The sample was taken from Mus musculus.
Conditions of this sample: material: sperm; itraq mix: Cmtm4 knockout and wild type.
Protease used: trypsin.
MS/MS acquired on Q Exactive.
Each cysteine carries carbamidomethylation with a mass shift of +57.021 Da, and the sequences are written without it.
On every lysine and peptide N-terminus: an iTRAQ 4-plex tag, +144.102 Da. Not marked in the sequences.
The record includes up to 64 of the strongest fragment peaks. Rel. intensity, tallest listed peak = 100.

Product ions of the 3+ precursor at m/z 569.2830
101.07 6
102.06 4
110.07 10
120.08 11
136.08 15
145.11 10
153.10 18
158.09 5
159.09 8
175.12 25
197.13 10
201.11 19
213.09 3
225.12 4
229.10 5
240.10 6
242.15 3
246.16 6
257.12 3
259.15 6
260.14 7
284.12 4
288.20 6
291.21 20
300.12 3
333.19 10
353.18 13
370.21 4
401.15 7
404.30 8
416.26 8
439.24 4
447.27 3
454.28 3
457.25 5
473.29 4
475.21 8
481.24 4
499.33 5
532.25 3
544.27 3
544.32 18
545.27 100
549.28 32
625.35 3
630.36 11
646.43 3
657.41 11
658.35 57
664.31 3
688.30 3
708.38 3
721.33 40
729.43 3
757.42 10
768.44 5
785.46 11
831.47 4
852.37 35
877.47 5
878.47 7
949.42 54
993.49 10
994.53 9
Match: TSPDLVPMGDWTSR (0.99)
Modified residues: only the fixed ones
Formula: C71[13C]3H116N19[15N]O24S
Calculated monoisotopic mass: 1704.8263 Da
Matched intensity: 63%
Backbone bonds with an ion: 10 of 13
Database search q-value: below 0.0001
Protein match: AP-2 complex subunit alpha-2 (Ap2a2, P17427)
Protein positions: 178-191
Taxon: Mus musculus
Order taken from the database: P3-D4, W11-S13
Annotated peaks:
cleaved tag 145.11
y1-NH3 158.09
imm(W) 159.09
y1 175.12
internal VP 197.13
internal PM-CO 201.11
internal PD 213.09
internal PM 229.10
b1 246.16
internal SPD 300.12
b2 333.19
internal PMGD 401.15
y8++ 475.21
y4-NH3 532.25
b4 545.27
y4 549.28
a5 630.36
b5 658.35
y5 664.31
y6 721.33
a6 729.43
b6 757.42
y7 852.37
y8 949.42